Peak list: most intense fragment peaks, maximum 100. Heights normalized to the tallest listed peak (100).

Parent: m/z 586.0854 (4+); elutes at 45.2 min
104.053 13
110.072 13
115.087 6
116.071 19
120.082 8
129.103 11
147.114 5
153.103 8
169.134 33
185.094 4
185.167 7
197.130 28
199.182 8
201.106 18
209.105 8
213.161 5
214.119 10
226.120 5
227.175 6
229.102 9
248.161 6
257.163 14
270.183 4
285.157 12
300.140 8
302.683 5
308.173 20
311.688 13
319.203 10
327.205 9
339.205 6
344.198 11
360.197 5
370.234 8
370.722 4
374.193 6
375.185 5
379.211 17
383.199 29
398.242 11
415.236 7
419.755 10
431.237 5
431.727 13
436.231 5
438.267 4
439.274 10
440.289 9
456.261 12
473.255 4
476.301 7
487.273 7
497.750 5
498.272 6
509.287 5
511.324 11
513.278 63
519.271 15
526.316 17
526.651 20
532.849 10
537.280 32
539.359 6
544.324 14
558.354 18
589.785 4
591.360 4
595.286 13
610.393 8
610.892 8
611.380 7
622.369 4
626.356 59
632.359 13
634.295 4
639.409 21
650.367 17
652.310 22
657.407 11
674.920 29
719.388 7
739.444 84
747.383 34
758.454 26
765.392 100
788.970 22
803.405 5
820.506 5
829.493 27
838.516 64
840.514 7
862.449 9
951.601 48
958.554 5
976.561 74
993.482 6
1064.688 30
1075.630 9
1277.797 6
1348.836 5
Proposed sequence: IGHAGTLDPMAGGVLLVLLGHATK
Confidence: 99%
Error: +5.9 ppm
Annotation: [(104.053, "imm. M"), (110.072, "imm. H"), (116.071, "y(2)-NH3++"), (129.103, "y(1)-H2O+"), (147.114, "y(1)+"), (153.103, "b(2)-H2O+"), (185.167, "internal-VL-CO"), (199.182, "internal-LL-CO"), (201.106, "internal-PM-CO"), (209.105, "internal-HA"), (213.161, "internal-VL"), (214.119, "internal-GGV"), (227.175, "internal-LL"), (229.102, "internal-PM"), (248.161, "y(2)+"), (270.183, "internal-GVL"), (285.157, "internal-AGGV"), (300.140, "internal-PMA"), (308.173, "b(3)+"), (319.203, "y(3)+"), (327.205, "internal-GGVL"), (374.193, "b(8)-H2O++"), (379.211, "b(4)+"), (383.199, "b(8)++"), (419.755, "y(8)++"), (431.727, "b(9)++"), (436.231, "b(5)+"), (456.261, "y(4)+"), (476.301, "y(9)++"), (509.287, "a(6)+"), (513.278, "y(5)+"), (519.271, "b(6)-H2O+"), (526.316, "y(16)+++"), (526.651, "y(16)+++ isotope"), (532.849, "y(10)++"), (537.280, "b(6)+"), (589.785, "b(13)++"), (610.892, "y(12)++"), (622.369, "a(7)+"), (626.356, "y(6)+"), (632.359, "b(7)-H2O+"), (639.409, "y(13)++"), (650.367, "b(7)+"), (674.920, "y(14)++"), (739.444, "y(7)+"), (747.383, "b(8)-H2O+"), (765.392, "b(8)+"), (788.970, "y(16)++"), (820.506, "y(8)-H2O+"), (838.516, "y(8)+"), (862.449, "b(9)+"), (951.601, "y(9)+"), (993.482, "b(10)+"), (1064.688, "y(10)+"), (1277.797, "y(13)+"), (1348.836, "y(14)+")]

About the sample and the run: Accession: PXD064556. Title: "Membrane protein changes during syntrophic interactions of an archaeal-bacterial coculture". The study covers Nitratidesulfovibrio vulgaris str. Hildenborough and Methanococcus maripaludis S2. Recorded for this sample: material: whole cells; medium: CCMA medium, anaerobic, 37 °C; time: stationary phase. The protease here was trypsin. Instrument and fragmentation method: Orbitrap Exploris 480, HCD.